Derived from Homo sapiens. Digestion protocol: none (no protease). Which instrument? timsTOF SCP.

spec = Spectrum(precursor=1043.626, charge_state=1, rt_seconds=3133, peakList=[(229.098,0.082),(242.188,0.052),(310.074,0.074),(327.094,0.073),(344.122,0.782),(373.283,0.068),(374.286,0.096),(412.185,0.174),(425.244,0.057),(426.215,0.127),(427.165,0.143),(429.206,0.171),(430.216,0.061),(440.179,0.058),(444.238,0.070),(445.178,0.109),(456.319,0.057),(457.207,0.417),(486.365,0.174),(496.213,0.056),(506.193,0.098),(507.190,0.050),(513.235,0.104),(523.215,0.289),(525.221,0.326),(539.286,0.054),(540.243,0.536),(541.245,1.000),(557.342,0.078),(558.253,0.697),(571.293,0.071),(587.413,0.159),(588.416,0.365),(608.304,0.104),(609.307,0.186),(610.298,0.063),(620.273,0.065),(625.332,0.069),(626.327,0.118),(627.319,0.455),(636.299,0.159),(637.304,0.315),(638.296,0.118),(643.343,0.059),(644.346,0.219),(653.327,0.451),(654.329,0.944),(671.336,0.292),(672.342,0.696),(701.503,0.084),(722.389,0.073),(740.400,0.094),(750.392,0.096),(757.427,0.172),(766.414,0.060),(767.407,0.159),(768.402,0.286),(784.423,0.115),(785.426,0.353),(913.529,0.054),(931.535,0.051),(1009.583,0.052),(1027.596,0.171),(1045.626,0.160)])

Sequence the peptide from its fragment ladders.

The precursor ion at m/z 1043.626 carries charge 1+, so its neutral mass is 1042.619 Da.

y ions in order from the C-terminus, measured from water plus a proton (19.018):
y? 373.283: +354.265 = a gap (residues unknown)
y? 486.365: +113.082 = L/I
y? 587.413: +101.048 = T
What remains between the final y ion and the whole peptide (MH+)? 456.21 = a gap (residues unknown)

For the b series, read from the N-terminus and start from a proton (1.007):
b2 229.098: +228.091 = maybe M + P, or N + N; order not shown
b3 344.122: +115.024 = D
b4 457.207: +113.085 = L/I
b5 558.253: +101.046 = T
b6 671.336: +113.083 = L/I
b7 784.423: +113.087 = L/I
Going from the last b ion to the whole peptide (MH+ minus water): 241.19 = maybe K + L/I; order not shown

Putting the steps together: (228.091 Da)DLTLL(241.19 Da). This is not a full sequence. I and L are not distinguished.

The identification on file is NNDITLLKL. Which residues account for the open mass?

- NN: calculated 228.086, observed 228.091
- KL: calculated 241.179, observed 241.19
The whole peptide comes to 1042.602 Da, against 1042.619 measured.

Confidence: 99%
Fragment matches: b2 = 229.098, y2-18 = 242.188, b3 = 344.122, y3 = 373.283, a4 = 429.206, a4 iso1 = 430.216, b4-17 = 440.179, int. TLLK = 456.319, b4 = 457.207, y4 = 486.365, b5-18 = 540.243, b5 = 558.253, y5 = 587.413, a6 = 643.343, b6-18 = 653.327, b6 = 671.336, b7-18 = 766.414, b7-17 = 767.407, b7 = 784.423